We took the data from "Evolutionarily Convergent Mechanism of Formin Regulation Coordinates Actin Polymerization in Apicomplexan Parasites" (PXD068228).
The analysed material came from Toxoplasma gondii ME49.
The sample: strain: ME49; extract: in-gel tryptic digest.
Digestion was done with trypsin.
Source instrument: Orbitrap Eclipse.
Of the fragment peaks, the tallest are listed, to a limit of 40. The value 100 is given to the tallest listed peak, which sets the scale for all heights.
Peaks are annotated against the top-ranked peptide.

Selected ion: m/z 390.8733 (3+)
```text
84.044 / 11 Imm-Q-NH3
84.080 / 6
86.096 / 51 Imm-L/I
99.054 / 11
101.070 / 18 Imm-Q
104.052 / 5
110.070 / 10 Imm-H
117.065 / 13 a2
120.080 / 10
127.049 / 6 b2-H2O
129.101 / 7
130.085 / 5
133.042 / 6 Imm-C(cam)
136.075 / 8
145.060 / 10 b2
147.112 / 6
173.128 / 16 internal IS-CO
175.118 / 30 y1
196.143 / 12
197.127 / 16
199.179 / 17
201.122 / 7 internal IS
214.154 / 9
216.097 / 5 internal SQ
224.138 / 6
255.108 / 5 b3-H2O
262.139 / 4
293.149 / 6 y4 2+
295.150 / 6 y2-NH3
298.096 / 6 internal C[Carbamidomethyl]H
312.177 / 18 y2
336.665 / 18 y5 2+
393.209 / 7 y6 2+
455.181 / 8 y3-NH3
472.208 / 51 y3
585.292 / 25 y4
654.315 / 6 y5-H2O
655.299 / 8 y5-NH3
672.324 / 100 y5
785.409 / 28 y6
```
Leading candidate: GSQLISLC[Carbamidomethyl]HR, almost certain, 99%
Modifications: carbamidomethylation on C8 | Explained intensity: 79% | Bond coverage: 7 of 9 | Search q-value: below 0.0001 | Protein's organism: Toxoplasma gondii | Neutral mass: 1169.598 Da